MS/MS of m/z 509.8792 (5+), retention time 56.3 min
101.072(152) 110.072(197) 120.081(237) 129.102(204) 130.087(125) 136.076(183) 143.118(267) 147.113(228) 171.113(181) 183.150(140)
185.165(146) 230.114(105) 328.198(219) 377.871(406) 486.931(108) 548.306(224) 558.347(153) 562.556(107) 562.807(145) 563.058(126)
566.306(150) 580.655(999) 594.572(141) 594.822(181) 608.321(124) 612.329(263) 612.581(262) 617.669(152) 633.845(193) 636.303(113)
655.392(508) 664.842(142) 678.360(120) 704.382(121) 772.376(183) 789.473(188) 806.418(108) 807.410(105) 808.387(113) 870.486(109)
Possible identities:
1. VAAGHELQPLAIVDQRPSSRASSR [90%]
Modified residues: none
Molecular formula: C107H181N37O35
Precursor error: +3.0 ppm
Explained intensity: 40%
Bond coverage: 6 of 23
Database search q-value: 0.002
Source protein: Gap junction alpha-1 protein (Gja1, P23242)
Protein positions: 347-370
Precursor neutral mass: 2544.360 Da
Fragment ions:
m/z 101.072: Imm-Q
m/z 110.072: Imm-H
m/z 143.118: a2
m/z 171.113: b2
m/z 377.871: y10+++
m/z 486.931: y13+++
m/z 548.306: y15+++
m/z 566.306: y10++
m/z 580.655: y16+++
m/z 664.842: y12-NH3++
m/z 678.360: b7
m/z 806.418: b8
m/z 870.486: y16++

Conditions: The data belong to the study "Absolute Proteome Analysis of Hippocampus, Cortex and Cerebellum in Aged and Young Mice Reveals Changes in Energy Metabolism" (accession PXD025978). The sample was sourced from Mus musculus. The sample: strain: C57BL/10J; extract: SDS lysate, MED FASP LysC and trypsin digest. Digestion of the proteins employed trypsin. These are HCD spectra acquired on Q Exactive HF.